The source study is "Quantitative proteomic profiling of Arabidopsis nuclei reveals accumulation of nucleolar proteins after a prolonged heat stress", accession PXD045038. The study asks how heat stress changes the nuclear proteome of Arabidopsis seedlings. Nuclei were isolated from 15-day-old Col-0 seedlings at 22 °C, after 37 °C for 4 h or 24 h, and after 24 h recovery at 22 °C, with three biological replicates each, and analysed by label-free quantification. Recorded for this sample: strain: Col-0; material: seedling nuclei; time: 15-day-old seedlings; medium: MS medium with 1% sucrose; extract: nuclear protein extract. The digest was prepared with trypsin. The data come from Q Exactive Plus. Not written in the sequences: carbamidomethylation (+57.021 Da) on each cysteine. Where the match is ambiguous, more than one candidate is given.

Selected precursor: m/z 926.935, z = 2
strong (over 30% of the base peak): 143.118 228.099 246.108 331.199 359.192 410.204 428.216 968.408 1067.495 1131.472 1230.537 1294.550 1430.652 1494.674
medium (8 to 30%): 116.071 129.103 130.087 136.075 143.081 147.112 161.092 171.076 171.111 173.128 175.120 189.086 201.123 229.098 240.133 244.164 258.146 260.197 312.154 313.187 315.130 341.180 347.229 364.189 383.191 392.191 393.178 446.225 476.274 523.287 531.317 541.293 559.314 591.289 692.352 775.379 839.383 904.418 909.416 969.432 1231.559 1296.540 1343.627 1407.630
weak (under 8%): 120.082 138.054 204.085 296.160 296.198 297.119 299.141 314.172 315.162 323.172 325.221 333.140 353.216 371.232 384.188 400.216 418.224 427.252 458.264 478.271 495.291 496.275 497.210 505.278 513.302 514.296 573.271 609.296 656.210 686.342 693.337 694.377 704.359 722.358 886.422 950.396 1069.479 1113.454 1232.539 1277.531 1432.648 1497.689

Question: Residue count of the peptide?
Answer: Peptide length = 16 residues.

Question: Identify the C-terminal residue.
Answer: Lysine, written K.

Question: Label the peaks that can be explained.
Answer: 147.112: y(1) +K, 260.197: y(2) +L, 347.229: y(3) +S, 476.274: y(4) +E, 591.289: y(5) +D, 692.352: y(6) +T, 839.383: y(7) +M[+15.9949], 968.408: y(8) +E, 1131.472: y(9) +Y, 1294.550: y(10) +Y, 1407.630: y(11) +L, 1494.674: y(12) +S, 189.086: b(2) +ST, 246.108: b(3) +G, 359.192: b(4) +I, 446.225: b(5) +S, 559.314: b(6) +L, 722.358: b(7) +Y, 129.103: y(1)-H2O, 130.087: y(1)-NH3, 458.264: y(4)-H2O, 775.379: y(7)-CH4SO, 950.396: y(8)-H2O, 1067.495: y(9)-CH4SO, 1277.531: y(10)-NH3, 1343.627: y(11)-CH4SO, 171.076: b(2)-H2O, 228.099: b(3)-H2O, 341.180: b(4)-H2O, 428.216: b(5)-H2O, 541.293: b(6)-H2O, 704.359: b(7)-H2O, 161.092: a(2), 331.199: a(4), 531.317: a(6), 694.377: a(7), 143.118: int GI-CO, 171.111: int GI, 173.128: int IS-CO, 201.123: int IS, 240.133: int GIS-H2O, 258.146: int GIS, 364.189: int SLY, 136.075: imm Y

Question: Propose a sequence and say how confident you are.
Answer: STGISLYYEM[+15.9949]TDESLK
Posterior probability: 0.99

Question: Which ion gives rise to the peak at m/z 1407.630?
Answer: m/z 1407.630 corresponds to y(11), i.e. the last 11 residues (LYYEMTDESLK), charge 1+.

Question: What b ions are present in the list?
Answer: b2, b3, b4, b5, b6 and b7.

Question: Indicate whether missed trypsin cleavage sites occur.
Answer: No missed cleavages.